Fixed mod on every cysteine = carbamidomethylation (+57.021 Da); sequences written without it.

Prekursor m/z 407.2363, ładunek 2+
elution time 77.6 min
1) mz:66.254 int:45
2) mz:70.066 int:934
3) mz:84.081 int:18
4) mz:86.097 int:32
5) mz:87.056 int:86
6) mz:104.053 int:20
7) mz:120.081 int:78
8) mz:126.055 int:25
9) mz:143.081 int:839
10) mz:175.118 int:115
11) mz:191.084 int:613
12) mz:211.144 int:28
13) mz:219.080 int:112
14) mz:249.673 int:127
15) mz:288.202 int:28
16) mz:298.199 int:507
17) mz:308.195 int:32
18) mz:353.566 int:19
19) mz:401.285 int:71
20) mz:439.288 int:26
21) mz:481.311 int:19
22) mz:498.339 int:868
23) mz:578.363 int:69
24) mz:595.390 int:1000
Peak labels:
mz,ion
175.12,y1 +R
288.20,y2 +L
498.34,y4 +LP
249.67,y4²⁺
595.39,y5 +P
298.20,y5²⁺
219.08,b2 +MS
481.31,y4-NH3
578.36,y5-NH3
191.08,a2
211.14,internal PL
308.20,internal PLP
70.07,imm P
86.10,imm L/I
104.05,imm M
Hits:
- MSPLPLR: medium, 75%
- MSPPLLR: very low, 15%

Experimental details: Proteins were proteolysed with trypsin. Instrument: Q Exactive Plus.